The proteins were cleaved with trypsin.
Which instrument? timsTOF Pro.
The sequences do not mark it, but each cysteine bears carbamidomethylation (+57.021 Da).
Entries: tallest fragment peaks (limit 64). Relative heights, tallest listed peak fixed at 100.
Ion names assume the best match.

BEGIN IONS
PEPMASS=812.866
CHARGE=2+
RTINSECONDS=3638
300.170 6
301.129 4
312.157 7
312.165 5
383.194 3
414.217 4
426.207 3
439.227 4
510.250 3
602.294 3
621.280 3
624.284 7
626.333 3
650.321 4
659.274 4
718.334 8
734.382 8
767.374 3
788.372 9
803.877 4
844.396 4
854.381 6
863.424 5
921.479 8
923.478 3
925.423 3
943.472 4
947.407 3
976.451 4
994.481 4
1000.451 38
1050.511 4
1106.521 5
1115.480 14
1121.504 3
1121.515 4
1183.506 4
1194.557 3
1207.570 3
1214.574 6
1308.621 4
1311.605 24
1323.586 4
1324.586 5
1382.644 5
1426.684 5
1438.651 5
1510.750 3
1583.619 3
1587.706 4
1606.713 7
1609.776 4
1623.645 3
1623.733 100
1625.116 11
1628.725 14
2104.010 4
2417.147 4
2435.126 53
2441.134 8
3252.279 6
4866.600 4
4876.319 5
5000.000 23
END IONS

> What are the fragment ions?
439.227 y3, 602.294 y4, 788.372 y5, 1000.451 y7, 1115.480 y8, 1311.605 y10, 1382.644 y11

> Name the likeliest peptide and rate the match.
#1 [Gln->pyro-Glu]-QMAPVDPDWYYTR, 99%

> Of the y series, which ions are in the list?
y3, y4, y5, y7, y8, y10 and y11.

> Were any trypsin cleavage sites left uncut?
Zero.